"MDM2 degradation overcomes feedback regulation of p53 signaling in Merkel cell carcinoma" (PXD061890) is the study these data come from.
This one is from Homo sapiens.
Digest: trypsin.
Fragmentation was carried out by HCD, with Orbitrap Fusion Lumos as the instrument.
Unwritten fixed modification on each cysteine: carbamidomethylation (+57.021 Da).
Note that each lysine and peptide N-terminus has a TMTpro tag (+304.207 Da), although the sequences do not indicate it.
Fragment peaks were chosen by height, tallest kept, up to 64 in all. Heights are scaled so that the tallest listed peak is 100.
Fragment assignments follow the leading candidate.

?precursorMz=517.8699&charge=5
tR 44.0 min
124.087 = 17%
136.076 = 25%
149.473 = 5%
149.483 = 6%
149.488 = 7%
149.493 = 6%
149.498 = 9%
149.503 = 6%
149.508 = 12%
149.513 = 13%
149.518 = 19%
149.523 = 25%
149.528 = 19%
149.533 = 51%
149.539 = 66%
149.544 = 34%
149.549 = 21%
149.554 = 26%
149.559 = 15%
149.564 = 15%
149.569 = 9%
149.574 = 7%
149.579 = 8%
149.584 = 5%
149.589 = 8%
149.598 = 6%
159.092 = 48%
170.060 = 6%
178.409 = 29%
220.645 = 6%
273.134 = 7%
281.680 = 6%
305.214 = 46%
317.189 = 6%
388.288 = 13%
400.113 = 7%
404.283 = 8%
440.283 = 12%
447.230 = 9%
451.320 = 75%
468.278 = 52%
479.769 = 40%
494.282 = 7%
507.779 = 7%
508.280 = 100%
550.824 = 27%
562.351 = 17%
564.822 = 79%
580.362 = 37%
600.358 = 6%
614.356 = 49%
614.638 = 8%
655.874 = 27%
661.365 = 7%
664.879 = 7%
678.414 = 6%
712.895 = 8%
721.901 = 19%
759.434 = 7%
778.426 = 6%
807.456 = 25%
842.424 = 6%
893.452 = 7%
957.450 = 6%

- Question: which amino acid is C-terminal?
  Lysine, i.e. K.

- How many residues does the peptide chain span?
  The peptide is 16 residues long.

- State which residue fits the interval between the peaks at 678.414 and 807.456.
  The difference is 129.042, which corresponds to glutamate (E), residue mass 129.043.

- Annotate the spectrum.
  136.076  Imm-Y
159.092  Imm-W
281.680  y2-H2O^2
305.214  whole tag
440.283  a1
451.320  y1
468.278  b1
562.351  y2-H2O
580.362  y2
614.356  b8^2
655.874  b9-H2O^2
664.879  b9^2
678.414  b3
712.895  b10-H2O^2
721.901  b10^2
778.426  y4-CH4SO
807.456  b4
842.424  y4
893.452  y5-CH4SO
957.450  y5

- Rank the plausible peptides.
  1. YPIEHGIITNWDDM[Oxidation]EK (firm)

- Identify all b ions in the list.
  b1, b3, b4, b8, b9 and b10.

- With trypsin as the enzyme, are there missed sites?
  Missed sites: 0.